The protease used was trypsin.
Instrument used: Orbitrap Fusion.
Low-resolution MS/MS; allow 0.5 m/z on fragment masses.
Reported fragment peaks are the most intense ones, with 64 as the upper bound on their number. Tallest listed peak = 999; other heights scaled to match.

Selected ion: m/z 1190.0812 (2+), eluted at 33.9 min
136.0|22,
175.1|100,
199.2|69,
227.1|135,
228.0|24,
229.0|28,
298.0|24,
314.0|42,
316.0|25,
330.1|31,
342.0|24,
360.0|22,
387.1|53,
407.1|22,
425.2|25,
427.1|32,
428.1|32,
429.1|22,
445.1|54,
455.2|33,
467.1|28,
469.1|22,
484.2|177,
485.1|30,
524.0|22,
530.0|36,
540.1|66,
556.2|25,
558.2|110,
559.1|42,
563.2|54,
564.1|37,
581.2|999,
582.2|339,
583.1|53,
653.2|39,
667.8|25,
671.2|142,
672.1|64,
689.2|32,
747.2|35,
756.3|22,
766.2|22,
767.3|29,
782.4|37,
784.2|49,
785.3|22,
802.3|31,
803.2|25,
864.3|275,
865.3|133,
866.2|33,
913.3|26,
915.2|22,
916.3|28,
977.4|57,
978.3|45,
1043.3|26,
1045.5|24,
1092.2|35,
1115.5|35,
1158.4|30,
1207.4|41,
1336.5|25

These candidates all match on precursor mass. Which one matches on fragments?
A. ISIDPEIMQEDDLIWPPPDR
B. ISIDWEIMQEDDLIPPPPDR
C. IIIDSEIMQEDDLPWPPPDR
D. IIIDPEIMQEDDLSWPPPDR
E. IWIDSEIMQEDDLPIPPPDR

C, that is, IIIDSEIMQEDDLPWPPPDR. Count of matched b and y ions: 7 for A, 6 for B, 16 for C, 7 for D and 4 for E.

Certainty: 99%
Assigned peaks: 175.1 is y1, 199.2 is a2, 227.1 is b2, 387.1 is y3, 455.2 is b4, 467.1 is y4-NH3, 484.2 is y4, 485.1 is y4 M+1, 563.2 is y5-H2O, 581.2 is y5, 582.2 is y5 M+1, 653.2 is b6-H2O, 671.2 is b6, 672.1 is b6 M+1, 756.3 is a7, 767.3 is y6, 784.2 is b7, 785.3 is b7 M+1, 864.3 is y7, 865.3 is y7 M+1, 977.4 is y8, 1207.4 is y10, 1336.5 is y11